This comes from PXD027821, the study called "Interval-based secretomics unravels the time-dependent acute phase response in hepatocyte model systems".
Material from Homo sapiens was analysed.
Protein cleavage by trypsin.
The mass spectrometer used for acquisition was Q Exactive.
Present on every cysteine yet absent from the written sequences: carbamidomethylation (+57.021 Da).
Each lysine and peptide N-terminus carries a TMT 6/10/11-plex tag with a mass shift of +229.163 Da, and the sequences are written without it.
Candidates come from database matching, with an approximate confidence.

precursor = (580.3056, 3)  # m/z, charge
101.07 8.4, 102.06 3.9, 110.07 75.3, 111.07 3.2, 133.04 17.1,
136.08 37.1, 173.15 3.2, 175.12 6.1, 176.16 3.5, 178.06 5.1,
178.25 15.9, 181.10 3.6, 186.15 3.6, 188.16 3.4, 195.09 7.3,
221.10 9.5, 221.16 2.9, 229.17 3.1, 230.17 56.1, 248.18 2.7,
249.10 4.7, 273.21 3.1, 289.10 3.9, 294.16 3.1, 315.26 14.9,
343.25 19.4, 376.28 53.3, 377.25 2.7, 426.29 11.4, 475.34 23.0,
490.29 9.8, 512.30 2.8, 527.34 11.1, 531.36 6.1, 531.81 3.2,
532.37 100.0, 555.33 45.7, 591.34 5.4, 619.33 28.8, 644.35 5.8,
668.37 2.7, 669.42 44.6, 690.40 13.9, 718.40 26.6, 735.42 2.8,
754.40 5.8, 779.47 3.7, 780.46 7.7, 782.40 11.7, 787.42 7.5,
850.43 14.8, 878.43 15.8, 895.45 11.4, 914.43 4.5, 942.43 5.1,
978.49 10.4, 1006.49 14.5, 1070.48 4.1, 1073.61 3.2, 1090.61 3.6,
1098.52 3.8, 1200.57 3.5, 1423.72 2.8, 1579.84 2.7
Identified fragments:
- y1, 376.28
- y2, 475.34
- y3, 532.37
- y4, 669.42
- b1, 343.25
- b2, 490.29
- b3, 619.33
- b4, 782.40
- b5, 942.43
- b6, 1070.48
- y5-NH3, 780.46
- b2-CH4SO, 426.29
- b3-CH4SO, 555.33
- b4-CH4SO, 718.40
- b5-CH4SO, 878.43
- b6-CH4SO, 1006.49
- b8-CH4SO, 1200.57
- a1, 315.26
- a3, 591.34
- a4, 754.40
- a5, 914.43
- internal HG, 195.09
- internal CQ, 289.10
- internal HGV, 294.16
- imm Q, 101.07
- imm E, 102.06
- imm H, 110.07
- imm C(cam), 133.04
- imm Y, 136.08
- tag ion, 230.17
- imm H isotope, 111.07
Assignment: LM[+15.9949]EYCQHGVK, 0.99
PTMs: oxidation on M2; Mass error: +0.1 ppm; Share of listed intensity explained: 78%; Bonds covered: 9 of 9; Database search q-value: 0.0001; Source protein: Cytosolic 10-formyltetrahydrofolate dehydrogenase (ALDH1L1, O75891); Protein positions: 758-767